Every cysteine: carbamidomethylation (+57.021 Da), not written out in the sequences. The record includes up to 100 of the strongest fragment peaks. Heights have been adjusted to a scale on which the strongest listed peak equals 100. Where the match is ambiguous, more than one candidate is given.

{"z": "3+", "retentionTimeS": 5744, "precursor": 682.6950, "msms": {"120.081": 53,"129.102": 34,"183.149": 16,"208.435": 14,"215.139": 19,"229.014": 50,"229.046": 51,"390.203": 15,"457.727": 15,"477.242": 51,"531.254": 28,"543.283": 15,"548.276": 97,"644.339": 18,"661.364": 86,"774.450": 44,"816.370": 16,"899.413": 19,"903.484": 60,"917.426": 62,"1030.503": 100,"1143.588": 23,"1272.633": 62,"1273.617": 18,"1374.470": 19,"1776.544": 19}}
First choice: KGLGTDEDTLIEILASRTN
Estimated probability: 0.99
Mods: none
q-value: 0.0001
Protein: Annexin A1 (ANXA1, P04083)
Location: 128-146
Observed mass: 2045.063 Da
Order taken from the database: K1-D8, R17-N19
Ions assigned: 390.203 [y3]; 477.242 [y4]; 548.276 [y5]; 661.364 [y6]; 774.450 [y7]; 903.484 [y8]; 816.370 [b8]; 917.426 [b9]; 1030.503 [b10]; 1143.588 [b11]; 1272.633 [b12]; 531.254 [y5-17]; 644.339 [y6-17]; 899.413 [b9-18]; 215.139 [int. TL]

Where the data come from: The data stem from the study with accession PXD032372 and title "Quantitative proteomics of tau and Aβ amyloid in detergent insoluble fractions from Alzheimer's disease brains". The specimen is from Homo sapiens. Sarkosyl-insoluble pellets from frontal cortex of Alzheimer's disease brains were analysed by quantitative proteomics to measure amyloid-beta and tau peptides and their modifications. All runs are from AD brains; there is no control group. Sample conditions: material: frontal cortex; clinical group: Alzheimer's disease. Digestion of the proteins employed Lys-N. The spectra come from Orbitrap Eclipse, and fragmentation was by HCD.